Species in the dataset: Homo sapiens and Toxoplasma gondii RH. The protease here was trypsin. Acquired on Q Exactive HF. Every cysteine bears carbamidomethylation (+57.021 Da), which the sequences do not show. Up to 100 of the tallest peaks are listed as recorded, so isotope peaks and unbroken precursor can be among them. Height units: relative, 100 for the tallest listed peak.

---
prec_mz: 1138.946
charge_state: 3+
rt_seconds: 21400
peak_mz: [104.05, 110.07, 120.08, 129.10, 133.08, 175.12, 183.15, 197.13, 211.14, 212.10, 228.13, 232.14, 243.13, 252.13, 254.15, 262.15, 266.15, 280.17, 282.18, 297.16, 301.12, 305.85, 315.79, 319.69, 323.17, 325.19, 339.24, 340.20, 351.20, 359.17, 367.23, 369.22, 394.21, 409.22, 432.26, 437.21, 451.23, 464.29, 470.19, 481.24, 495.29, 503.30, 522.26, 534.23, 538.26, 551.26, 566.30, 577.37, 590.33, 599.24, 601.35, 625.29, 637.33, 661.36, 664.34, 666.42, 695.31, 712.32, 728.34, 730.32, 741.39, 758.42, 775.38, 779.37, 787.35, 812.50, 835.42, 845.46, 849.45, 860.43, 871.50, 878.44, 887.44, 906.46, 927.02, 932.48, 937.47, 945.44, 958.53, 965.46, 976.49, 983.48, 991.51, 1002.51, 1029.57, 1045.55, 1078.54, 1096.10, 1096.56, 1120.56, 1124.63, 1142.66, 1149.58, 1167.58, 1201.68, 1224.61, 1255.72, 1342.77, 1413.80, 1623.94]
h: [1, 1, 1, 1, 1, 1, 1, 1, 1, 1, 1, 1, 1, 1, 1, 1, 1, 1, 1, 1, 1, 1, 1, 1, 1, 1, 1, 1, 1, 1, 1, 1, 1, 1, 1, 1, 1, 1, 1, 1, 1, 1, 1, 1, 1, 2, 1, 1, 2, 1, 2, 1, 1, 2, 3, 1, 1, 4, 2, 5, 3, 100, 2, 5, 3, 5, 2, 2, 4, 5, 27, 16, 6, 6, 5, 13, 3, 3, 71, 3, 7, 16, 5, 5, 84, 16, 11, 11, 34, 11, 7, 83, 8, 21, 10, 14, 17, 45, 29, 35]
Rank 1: EKDDELGPVIAGPPAGASSPLASLLASLPASASLGR
Confidence: secure
Mods: none | Bond coverage: 21 of 35 | Protein: Ubiquitin carboxyl-terminal hydrolase family 2 protein (BN1205_083190, V4ZIR0) | Residues: 478-513 | Precursor neutral mass: 3413.816 Da | Order taken from the database: E1-L6, P8-V9, P13-S19, P20-L21, S33-L34
Assigned peaks: 758.42 is y(8), 1029.57 is y(11), 1142.66 is y(12), 958.53 is y(10), 1342.77 is y(14), 1623.94 is y(17), 1096.56 is b(10), 1413.80 is y(15), 871.50 is y(9), 1167.58 is b(11), 1255.72 is y(13), 983.48 is b(9), 1224.61 is b(12), 1096.10 is y(24) 2+, 1078.54 is b(10)-H2O, 1149.58 is b(11)-H2O, 1124.63 is y(25) 2+, 887.44 is b(19)-H2O 2+, 730.32 is b(6), 712.32 is b(6)-H2O, 741.39 is y(8)-NH3, 965.46 is b(9)-H2O, 787.35 is b(7), 590.33 is y(6), 661.36 is y(7), 282.18 is int PLA, 394.21 is int PPAGA, 432.26 is y(4), 599.24 is b(5)-H2O, 481.24 is int PPAGAS, 470.19 is b(4)-H2O, 369.22 is int SPLA, 211.14 is int PL, 254.15 is int GPV, 323.17 is int AGPP, 503.30 is y(5), 367.23 is int LGPV, 183.15 is int PL-CO, 266.15 is int PPA, 243.13 is int EL, 175.12 is y(1), 232.14 is y(2), 197.13 is int PV, 297.16 is int PAGA, 252.13 is int GPP